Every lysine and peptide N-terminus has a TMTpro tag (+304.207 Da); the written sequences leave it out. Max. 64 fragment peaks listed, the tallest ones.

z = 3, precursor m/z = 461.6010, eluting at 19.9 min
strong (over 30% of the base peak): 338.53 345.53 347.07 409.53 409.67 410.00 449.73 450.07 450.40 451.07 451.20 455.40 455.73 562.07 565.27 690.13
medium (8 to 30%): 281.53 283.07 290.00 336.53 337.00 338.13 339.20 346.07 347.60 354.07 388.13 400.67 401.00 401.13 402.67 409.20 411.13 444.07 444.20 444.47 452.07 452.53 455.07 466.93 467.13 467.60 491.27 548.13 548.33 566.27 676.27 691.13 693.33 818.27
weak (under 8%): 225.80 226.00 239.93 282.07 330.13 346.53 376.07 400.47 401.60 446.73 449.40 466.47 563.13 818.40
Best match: ADAQQNK
Chance of being right: 0.95
Chemical formula: C46[13C]14H101N13[15N]4O19
Explained intensity: 44%
Bonds covered: 6 of 6
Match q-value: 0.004
Measured neutral mass: 1381.781 Da
Order taken from the database: none
Fragment ions: b5^2 at 409.53, y3^2 at 347.07, y2 at 565.27, b4 at 690.13, b4^2 at 345.53, p-H2O^3 at 455.40, b3 at 562.07, b2 at 491.27, y2^2 at 283.07, y2 M+1 at 566.27, y2-NH3 at 548.13, b5-H2O^2 at 400.67, b4 M+1 at 691.13, y3-NH3 at 676.27, y3 at 693.33, b5 at 818.27, b6^2 at 466.93, y1^2 at 226.00, y5^2 at 446.73, b3 M+1 at 563.13, b1 at 376.07

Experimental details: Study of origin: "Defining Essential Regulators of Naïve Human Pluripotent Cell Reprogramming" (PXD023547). The sample was prepared from Homo sapiens. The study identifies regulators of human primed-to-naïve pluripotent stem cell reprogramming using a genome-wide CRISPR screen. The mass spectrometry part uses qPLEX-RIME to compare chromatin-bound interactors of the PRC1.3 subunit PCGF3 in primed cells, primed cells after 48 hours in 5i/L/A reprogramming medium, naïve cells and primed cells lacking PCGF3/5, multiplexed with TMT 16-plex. Sample details: material: pluripotent stem cell chromatin; extract: anti-PCGF3+5 chromatin immunoprecipitation (RIME). Enzyme used for proteolysis: trypsin. For these measurements the instrument was Orbitrap Fusion Lumos and fragmentation was done by CID. Fragment m/z values are accurate only to about 0.5.